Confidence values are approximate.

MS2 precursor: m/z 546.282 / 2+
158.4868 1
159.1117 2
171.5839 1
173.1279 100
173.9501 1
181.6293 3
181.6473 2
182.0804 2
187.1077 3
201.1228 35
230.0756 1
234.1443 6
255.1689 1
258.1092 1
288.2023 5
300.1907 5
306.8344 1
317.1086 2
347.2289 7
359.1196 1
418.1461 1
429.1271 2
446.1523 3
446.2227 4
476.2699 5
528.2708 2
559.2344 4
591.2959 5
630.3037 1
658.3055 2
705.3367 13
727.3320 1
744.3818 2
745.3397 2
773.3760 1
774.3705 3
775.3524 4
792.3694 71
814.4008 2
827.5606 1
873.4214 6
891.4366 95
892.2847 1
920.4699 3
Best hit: SIVSNDELSK (99%)
PTMs: none | Chemical formula: C45H78N12O19 | Calculated mass: 1090.5506 Da | Explained intensity: 88% | Backbone bonds with an ion: 7 of 9 | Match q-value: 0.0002 | Protein's organism: Saccharomyces cerevisiae | Neutral mass: 1090.549 Da | Termini: one end was not made by the enzyme | Order not fixed by the main ion series: S1-I2, S9-K10
Peak labels:
158.4868 1 unknown
159.1117 2 VS-CO internal
171.5839 1 unknown
173.1279 100 a2
173.9501 1 unknown
181.6293 3 unknown
181.6473 2 unknown
182.0804 2 unknown
187.1077 3 VS internal
201.1228 35 b2
230.0756 1 ND internal
234.1443 6 y2
255.1689 1 unknown
258.1092 1 unknown
288.2023 5 unknown
300.1907 5 b3
306.8344 1 unknown
317.1086 2 SND internal
347.2289 7 y3
359.1196 1 NDE internal
418.1461 1 unknown
429.1271 2 unknown
446.1523 3 SNDE internal
446.2227 4 y8(2+)
476.2699 5 y4
528.2708 2 unknown
559.2344 4 unknown
591.2959 5 y5
630.3037 1 unknown
658.3055 2 unknown
705.3367 13 y6
727.3320 1 unknown
744.3818 2 unknown
745.3397 2 b7
773.3760 1 unknown
774.3705 3 unknown
775.3524 4 unknown
792.3694 71 y7
814.4008 2 unknown
827.5606 1 unknown
873.4214 6 y8-H2O
891.4366 95 y8
892.2847 1 unknown
920.4699 3 unknown

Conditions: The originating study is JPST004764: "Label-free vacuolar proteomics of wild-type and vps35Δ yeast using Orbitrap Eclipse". Sample species: Saccharomyces cerevisiae. Vacuole isolation from stationary-phase cells; digestion with the Preomics iST kit; label-free DDA on an Orbitrap Eclipse with FAIMS (-45/-65 V); Proteome Discoverer search against UniProt yeast, 1% FDR. Conditions of this sample: strain: BY4741; material: isolated vacuoles; genotype: wild type; time: stationary phase. Proteins were cut into peptides with trypsin. Acquisition details: instrument Orbitrap Eclipse, fragmentation HCD.